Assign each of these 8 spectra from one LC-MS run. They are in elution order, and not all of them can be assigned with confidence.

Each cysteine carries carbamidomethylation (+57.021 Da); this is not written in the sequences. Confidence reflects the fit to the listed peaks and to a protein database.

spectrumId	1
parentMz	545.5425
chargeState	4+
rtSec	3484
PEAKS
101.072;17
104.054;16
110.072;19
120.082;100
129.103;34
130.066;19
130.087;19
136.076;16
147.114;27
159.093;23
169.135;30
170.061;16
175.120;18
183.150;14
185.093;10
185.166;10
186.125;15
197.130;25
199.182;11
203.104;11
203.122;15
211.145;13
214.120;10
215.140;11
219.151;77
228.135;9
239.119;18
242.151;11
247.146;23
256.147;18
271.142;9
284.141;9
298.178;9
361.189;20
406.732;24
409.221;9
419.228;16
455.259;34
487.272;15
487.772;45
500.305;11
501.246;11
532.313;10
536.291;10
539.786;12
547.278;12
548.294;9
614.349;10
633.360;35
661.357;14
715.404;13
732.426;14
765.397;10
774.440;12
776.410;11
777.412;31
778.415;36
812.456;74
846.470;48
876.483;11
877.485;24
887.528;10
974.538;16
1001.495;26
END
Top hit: no reliable match
Measured neutral mass: 2178.141 Da

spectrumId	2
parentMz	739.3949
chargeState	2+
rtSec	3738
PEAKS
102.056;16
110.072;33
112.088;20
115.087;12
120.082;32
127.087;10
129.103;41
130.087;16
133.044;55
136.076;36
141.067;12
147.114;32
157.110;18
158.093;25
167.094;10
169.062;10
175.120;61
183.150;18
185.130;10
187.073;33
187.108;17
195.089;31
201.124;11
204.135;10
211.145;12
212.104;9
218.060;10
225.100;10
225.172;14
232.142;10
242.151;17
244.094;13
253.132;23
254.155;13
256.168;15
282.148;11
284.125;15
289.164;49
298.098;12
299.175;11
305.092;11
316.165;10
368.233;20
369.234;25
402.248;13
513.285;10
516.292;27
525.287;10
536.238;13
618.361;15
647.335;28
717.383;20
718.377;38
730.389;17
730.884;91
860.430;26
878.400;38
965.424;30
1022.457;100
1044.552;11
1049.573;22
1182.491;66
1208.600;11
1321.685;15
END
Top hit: RINEAFEIATTGR
Reliability: secure, 99%
Alternatives: none close
Molecular formula: C63H104N20O21; Intensity explained: 26%; Protein: Acetolactate synthase (ILV2, A0A1D8PJF9); Protein's organism: Candida albicans; Measured neutral mass: 1476.775 Da; Residues whose order the peaks leave open: N3-E4, A5-E7, I8-A9
Annotation: 730.884 precursor-17^2 | 175.120 y_1 | 120.082 F immonium | 860.430 b_7 | 158.093 y_1-17 | 112.088 R-17 immonium | 157.110 y_1-18 | 730.389 precursor-18^2 | 102.056 E immonium | 618.361 y_6 | 1321.685 y_12 | 1044.552 b_9 | 1208.600 y_11 | 513.285 b_4 | 316.165 y_3-17 | 232.142 y_2

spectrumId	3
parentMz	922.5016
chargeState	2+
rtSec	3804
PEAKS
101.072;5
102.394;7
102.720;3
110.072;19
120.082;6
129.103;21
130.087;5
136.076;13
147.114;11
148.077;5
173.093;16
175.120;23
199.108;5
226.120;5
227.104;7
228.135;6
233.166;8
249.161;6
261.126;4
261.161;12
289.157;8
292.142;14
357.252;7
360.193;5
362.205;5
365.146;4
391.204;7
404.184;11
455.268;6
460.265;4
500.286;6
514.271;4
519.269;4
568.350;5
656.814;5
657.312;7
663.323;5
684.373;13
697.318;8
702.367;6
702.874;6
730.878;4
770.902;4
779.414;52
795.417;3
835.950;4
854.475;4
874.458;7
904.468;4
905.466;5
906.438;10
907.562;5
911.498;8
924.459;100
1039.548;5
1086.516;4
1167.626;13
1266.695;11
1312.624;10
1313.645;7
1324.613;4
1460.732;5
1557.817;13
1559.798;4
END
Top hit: TAIPGHVQQGGLPSPIDR at M+1
Reliability: secure, 99%
Alternatives: none close
Molecular formula: C80H131N25O25; Intensity explained: 39%; Measured neutral mass: 1842.989 Da (M+1 peak); Residues whose order the peaks leave open: T1-A2, G11-L12, P13-S14, P15-D17
Annotation: 779.414 y_15^2 | 175.120 y_1 | 110.072 H immonium | 173.093 b_2 | 292.142 int PGH | 1167.626 y_11 | 1557.817 y_15 | 684.373 y_6 | 1266.695 y_12 | 911.498 y_9 | 702.874 y_13^2 iso1 | 702.367 y_13^2 | 228.135 int GGL | 500.286 y_4 | 1460.732 y_14 | 1039.548 y_10 | 101.072 Q immonium | 770.902 y_15-17^2 | 730.878 y_14^2 | 854.475 y_8 | 519.269 int PGHVQ | 835.950 y_16^2

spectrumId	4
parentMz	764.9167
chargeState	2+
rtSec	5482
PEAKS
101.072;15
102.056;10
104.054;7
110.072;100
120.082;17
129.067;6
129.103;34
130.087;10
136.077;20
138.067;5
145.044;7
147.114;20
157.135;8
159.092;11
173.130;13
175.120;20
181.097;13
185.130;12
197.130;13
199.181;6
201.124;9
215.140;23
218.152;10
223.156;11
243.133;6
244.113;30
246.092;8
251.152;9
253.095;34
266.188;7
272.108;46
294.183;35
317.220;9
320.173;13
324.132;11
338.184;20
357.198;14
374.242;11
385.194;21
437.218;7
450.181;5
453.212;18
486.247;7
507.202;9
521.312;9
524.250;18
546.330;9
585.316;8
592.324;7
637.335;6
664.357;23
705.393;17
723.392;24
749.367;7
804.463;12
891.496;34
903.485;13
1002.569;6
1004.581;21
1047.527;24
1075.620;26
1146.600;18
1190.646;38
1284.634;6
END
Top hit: SLHDALSVLSQTTR at M+1
Reliability: secure, 99%
Alternatives: none close
Molecular formula: C64H110N20O23; Intensity explained: 40%; Protein: CCT-beta (CCT2, Q59YC4); Protein's organism: Candida albicans; Measured neutral mass: 1527.819 Da (M+1 peak); Residues whose order the peaks leave open: S1-L2, L9-T13
Annotation: 110.072 H immonium | 1190.646 y_11 | 891.496 y_8 | 1075.620 y_10 | 664.357 y_12^2 | 1004.581 y_9 | 338.184 b_3 | 175.120 y_1 | 453.212 b_4 | 524.250 b_5 | 705.393 y_6 | 101.072 Q immonium | 173.130 a_2 | 320.173 b_3-18 | 804.463 y_7 | 324.132 int HDA | 201.124 b_2 | 437.218 int LHDA | 637.335 b_6

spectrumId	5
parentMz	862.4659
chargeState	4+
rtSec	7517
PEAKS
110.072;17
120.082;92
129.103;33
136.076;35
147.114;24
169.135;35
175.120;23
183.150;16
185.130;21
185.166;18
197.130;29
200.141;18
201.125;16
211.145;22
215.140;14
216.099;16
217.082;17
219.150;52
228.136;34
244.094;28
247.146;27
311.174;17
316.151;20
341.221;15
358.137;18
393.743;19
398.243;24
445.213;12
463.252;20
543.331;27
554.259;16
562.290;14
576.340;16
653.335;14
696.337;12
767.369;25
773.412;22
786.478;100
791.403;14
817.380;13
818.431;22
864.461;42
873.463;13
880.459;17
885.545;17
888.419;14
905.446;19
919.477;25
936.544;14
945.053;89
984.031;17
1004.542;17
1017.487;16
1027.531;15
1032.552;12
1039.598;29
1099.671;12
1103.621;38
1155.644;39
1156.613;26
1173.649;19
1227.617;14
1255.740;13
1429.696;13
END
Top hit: FVSEVAGTNPVN[+0.9840]ENVPVVGGHSGVTIVPLLSQTK
Reliability: uncertain, 45%
Alternatives: FVSEVAGTNPVNEN[+0.9840]VPVVGGHSGVTIVPLLSQTK - outside chance, 35%; FVSEVAGTNPVNENVPVVGGHSGVTIVPLLSQTK at M+1 - outside chance, 10%
Protein: Malate dehydrogenase (MDH1-1, Q5AMP4); Protein's organism: Candida albicans; Measured neutral mass: 3445.834 Da
Annotation for the first candidate: 786.478 y_7 | 120.082 F immonium | 945.053 y_19^2 | 219.150 a_2 | 228.136 int VAG | 129.103 y_1-18 | 247.146 b_2 | 147.114 y_1 | 316.151 int VSE | 463.252 y_4 | 905.446 b_9 | 393.743 y_7^2 | 1173.649 y_23^2 | 110.072 H immonium | 885.545 y_8 | 311.174 int NPV | 576.340 y_5 | 936.544 y_19-17^2 | 562.290 b_5 | 791.403 b_8 | 888.419 b_9-17 | 445.213 b_4-18 | 1099.671 y_10

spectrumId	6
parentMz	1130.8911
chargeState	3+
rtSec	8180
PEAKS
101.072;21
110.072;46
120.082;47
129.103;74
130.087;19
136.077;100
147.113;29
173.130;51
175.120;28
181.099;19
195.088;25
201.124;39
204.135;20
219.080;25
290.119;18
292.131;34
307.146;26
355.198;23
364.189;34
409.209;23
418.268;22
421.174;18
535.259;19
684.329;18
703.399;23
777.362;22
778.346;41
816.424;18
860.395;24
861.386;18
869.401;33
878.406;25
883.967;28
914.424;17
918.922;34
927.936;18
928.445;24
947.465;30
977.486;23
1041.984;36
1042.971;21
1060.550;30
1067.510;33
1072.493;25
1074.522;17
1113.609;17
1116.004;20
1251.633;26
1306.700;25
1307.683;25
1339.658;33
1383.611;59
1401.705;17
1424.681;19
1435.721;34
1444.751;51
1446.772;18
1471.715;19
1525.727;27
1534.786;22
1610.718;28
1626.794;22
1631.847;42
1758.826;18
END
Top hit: TVYVEHDIDGTHADTTVVEFVIEDGEVGLTK at M+2
Reliability: probable, 90%
Alternatives: none close
Molecular formula: C149H230N36O54; Intensity explained: 46%; Protein: Elongation factor 3 (CEF3, P25997); Protein's organism: Candida albicans; Measured neutral mass: 3389.651 Da (M+2 peak); Residues whose order the peaks leave open: T1-V2, V4-D9, G10-D14, F20-V21, E23-D24, G25-V27, G28-T30
Annotation: 136.077 Y immonium | 129.103 y_1-18 | 173.130 a_2 | 120.082 F immonium | 110.072 H immonium | 201.124 b_2 | 1041.984 b_19^2 | 1435.721 y_13 | 364.189 b_3 | 918.922 b_17-18^2 | 869.401 b_16-18^2 | 947.465 y_9 | 1060.550 y_10 | 147.113 y_1 | 1306.700 y_12 | 1072.493 b_9 | 878.406 b_16^2 | 928.445 b_17^2 iso1 | 703.399 y_7 | 777.362 b_14^2 | 418.268 y_4 | 1534.786 y_14 | 130.087 y_1-17 | 927.936 b_17^2

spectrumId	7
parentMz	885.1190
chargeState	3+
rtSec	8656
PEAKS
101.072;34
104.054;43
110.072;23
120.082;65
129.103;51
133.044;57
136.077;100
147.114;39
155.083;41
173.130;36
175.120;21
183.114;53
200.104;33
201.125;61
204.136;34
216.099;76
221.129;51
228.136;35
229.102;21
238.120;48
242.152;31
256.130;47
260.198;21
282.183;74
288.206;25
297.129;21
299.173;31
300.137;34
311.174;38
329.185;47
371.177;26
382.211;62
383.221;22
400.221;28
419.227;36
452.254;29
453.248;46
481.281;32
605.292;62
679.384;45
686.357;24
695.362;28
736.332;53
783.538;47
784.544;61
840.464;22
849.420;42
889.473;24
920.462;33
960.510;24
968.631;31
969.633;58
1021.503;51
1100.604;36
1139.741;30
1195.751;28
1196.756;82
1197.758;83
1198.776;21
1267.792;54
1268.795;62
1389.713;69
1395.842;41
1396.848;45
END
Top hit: QLLQNVSGYCVPGTLTALMGESGAGK at M+2
Reliability: probable, 90%
Alternatives: none close
Molecular formula: C113H187N31O38S2; Intensity explained: 38%; Protein: ATP-binding cassette transporter (SNQ2, A0A1D8PQ95); Protein's organism: Candida albicans; Measured neutral mass: 2652.335 Da (M+2 peak); Residues whose order the peaks leave open: Q1-L2, L3-G8, Y9-V11, P12-L15, G20-E21, S22-A24
Annotation: 136.077 Y immonium | 216.099 int SGA | 1389.713 y_15 | 605.292 y_7 | 133.044 C(cam) immonium | 736.332 y_8 | 129.103 y_1-18 | 1021.503 y_11 | 238.120 int PGT-18 | 256.130 int PGT | 679.384 b_6-17 | 104.054 M immonium | 849.420 y_9 | 147.114 y_1 | 419.227 y_5 | 101.072 a_1 | 204.136 y_2 | 920.462 y_10 | 242.152 b_2 | 695.362 y_15^2 | 686.357 y_15-18^2 | 840.464 b_8

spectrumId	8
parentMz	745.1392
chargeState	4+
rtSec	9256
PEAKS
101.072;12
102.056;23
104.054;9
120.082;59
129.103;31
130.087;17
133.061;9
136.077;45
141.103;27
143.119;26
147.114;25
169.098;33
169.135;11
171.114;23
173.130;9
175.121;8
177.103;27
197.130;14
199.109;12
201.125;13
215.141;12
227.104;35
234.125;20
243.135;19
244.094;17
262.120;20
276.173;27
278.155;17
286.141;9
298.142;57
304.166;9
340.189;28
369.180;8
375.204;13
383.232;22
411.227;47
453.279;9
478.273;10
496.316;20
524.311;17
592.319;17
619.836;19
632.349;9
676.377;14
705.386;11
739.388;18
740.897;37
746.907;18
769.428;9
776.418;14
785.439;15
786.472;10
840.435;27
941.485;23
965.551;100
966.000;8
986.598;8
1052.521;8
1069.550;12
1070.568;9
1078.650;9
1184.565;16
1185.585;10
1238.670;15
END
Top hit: APEALFRPADLGLEAAGIDQTTFNSIMK at M+1
Reliability: secure, 99%
Alternatives: none close
Molecular formula: C132H210N34O42S; Intensity explained: 48%; Measured neutral mass: 2976.528 Da (M+1 peak); Residues whose order the peaks leave open: A1-P2, L5-R7, P8-G12, A16-I18, S25-I26
Annotation: 120.082 F immonium | 298.142 b_3 | 411.227 int PEAL | 740.897 b_14^2 | 169.098 b_2 | 129.103 y_1-18 | 840.435 y_7 | 141.103 a_2 | 147.114 y_1 | 941.485 y_8 | 102.056 E immonium | 619.836 b_12^2 | 739.388 y_6 | 592.319 y_5 | 130.087 y_1-17 | 278.155 y_2 | 1184.565 y_10 | 785.439 b_7 | 1238.670 b_12 | 776.418 b_15^2 | 676.377 b_13^2 | 1069.550 y_9 | 101.072 Q immonium | 478.273 y_4 | 286.141 int DLG | 104.054 M immonium | 1052.521 y_9-17 | 369.180 b_4

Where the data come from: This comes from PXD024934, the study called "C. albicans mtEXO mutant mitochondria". The sample material stems from Candida albicans. Experimental condition: material: isolated mitochondria; extract: FASP trypsin digest. The proteins had been digested by trypsin. Instrument: LTQ Orbitrap Elite; fragmentation: HCD.